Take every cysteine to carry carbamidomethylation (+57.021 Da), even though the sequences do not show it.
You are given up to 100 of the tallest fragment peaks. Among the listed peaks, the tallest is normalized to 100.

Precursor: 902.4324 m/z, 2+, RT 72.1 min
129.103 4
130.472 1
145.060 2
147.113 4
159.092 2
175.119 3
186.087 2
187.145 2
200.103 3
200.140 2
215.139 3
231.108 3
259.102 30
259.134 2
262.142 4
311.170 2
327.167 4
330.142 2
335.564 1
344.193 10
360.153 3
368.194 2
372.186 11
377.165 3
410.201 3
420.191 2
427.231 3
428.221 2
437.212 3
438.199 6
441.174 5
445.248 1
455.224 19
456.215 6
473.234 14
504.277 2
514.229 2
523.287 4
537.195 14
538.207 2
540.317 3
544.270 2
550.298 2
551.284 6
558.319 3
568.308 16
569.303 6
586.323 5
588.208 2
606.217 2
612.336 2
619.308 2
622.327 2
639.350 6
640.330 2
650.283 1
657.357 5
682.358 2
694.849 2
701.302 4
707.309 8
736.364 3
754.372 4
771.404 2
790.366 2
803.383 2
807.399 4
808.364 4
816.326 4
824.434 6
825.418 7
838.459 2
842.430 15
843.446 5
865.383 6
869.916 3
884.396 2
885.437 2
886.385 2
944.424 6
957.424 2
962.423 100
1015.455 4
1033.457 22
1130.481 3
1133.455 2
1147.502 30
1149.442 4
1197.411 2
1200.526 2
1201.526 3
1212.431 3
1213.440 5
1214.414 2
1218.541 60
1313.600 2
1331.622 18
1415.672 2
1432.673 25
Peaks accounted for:
147.113,y1
262.142,y2
377.165,y3
537.195,y4
650.283,y5
707.309,y6
808.364,y7
865.383,y8
962.423,y9
1033.457,y10
1147.502,y11
1218.541,y12
1331.622,y13
1432.673,y14
145.060,b2
259.102,b3
372.186,b4
473.234,b5
586.323,b6
657.357,b7
771.404,b8
842.430,b9
129.103,y1-18
944.424,y9-18
1015.455,y10-18
1130.481,y11-17
1200.526,y12-18
1201.526,y12-17
1313.600,y13-18
1415.672,y14-17
455.224,b5-18
456.215,b5-17
568.308,b6-18
569.303,b6-17
639.350,b7-18
640.330,b7-17
754.372,b8-17
824.434,b9-18
825.418,b9-17
231.108,a3
344.193,a4
186.087,AN internal
187.145,IT-28 internal
215.139,IT internal
327.167,APGT internal
Sequences that fit:
  SGNITIANAPGTGICDDK, probability 99%
PTMs: only the fixed ones
Calculated mass: 1802.8469 Da
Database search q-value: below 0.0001

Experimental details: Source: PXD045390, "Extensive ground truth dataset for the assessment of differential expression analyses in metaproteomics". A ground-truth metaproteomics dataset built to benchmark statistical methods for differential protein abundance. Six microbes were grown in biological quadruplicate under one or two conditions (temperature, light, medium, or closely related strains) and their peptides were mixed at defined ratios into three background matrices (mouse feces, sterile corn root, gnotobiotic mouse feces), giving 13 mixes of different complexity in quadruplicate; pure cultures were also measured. Proteins were digested with trypsin. The measurements used Orbitrap Exploris 480 as the mass spectrometer and HCD for fragmentation.